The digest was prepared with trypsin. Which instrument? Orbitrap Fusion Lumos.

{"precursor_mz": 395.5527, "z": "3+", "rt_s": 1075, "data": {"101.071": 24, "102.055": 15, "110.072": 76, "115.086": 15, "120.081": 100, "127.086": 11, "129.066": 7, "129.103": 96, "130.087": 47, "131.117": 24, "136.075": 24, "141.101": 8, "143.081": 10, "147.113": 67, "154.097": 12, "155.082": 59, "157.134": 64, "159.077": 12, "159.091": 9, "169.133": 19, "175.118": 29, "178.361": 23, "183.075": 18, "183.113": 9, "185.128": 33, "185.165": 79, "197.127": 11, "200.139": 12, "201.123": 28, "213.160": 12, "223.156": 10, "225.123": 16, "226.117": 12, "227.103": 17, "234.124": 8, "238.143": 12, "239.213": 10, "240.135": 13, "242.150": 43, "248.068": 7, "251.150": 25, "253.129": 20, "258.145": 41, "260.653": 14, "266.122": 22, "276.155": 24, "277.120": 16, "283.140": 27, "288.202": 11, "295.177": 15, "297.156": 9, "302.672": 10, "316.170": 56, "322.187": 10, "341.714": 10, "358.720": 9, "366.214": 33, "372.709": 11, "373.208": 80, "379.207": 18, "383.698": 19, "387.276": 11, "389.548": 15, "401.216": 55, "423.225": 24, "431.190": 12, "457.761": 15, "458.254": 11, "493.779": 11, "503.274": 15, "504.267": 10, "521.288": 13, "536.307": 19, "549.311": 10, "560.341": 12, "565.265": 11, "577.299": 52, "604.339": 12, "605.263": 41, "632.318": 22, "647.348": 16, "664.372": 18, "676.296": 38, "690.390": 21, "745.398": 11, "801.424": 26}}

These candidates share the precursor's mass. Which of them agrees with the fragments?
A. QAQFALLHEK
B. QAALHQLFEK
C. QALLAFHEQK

Option B, QAALHQLFEK.

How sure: 99%
Labelled peaks: 147.11 = y1+; 276.16 = y2+; 423.23 = y3+; 536.31 = y4+; 664.37 = y5+; 801.42 = y6+; 401.22 = y6++; 457.76 = y7++; 521.29 = b5+; 129.10 = y1-H2O+; 130.09 = y1-NH3+; 258.15 = y2-H2O+; 647.35 = y5-NH3+; 183.08 = b2-NH3+; 253.13 = b3-H2O+; 366.21 = b4-H2O+; 503.27 = b5-H2O+; 632.32 = b6-NH3+; 316.17 = b6-H2O++; 745.40 = b7-NH3+; 372.71 = b7-H2O++; 373.21 = b7-NH3++; 101.07 = a1+; 389.55 = prec-H2O+++; 115.09 = AA-CO internal; 143.08 = AA internal; 157.13 = AL-CO internal; 185.13 = AL internal; 223.16 = LH-CO internal; 242.15 = QL internal; 251.15 = LH internal; 277.12 = FE internal; 322.19 = ALH internal; 379.21 = LHQ internal; 102.06 = imm E; 110.07 = imm H; 120.08 = imm F